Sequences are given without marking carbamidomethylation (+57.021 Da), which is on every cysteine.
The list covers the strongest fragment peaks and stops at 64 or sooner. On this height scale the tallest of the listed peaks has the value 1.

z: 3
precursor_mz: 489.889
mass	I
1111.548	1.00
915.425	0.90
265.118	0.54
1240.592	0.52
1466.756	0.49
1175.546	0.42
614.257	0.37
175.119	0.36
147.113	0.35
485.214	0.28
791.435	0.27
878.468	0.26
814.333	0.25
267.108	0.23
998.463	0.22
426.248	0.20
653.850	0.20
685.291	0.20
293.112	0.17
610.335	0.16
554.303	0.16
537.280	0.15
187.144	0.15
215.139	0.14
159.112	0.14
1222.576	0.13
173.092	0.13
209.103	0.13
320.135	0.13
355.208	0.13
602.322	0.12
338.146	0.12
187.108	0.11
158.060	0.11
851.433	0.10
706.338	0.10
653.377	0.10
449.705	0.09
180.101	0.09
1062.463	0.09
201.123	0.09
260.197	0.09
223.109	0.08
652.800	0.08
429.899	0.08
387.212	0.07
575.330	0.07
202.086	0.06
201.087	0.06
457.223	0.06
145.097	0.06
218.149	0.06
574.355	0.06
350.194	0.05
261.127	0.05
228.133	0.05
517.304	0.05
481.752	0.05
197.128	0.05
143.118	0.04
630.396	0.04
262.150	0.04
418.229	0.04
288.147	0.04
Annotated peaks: 175.119 = y1, 288.147 = y4++, 915.425 = y7, 1062.463 = y8, 1175.546 = y9, 652.800 = y10++, 293.112 = b2, 449.705 = y7-NH3++, 998.463 = y8-CH4SO, 1111.548 = y9-CH4SO, 1240.592 = y10-CH4SO, 265.118 = a2
Ranking:
  YELM(+15.99)PNEERDR (99%)
PTMs: oxidation on M4 | Formula: C60H94N18O23S | Share of listed intensity explained: 40% | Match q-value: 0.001 | Source protein: DUF4806 domain-containing protein (C28C12.12, Q95QT5) | Position in protein: 147-157 | Precursor neutral mass: 1466.645 Da | Stretches of unproven order: P5-E7, E8-D10

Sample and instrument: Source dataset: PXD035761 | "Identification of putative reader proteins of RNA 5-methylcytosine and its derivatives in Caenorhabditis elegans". The sample under study is from Caenorhabditis elegans. enzyme=trypsin. MS instrument: Q Exactive. Note that fragments of known charge are reported as if singly charged.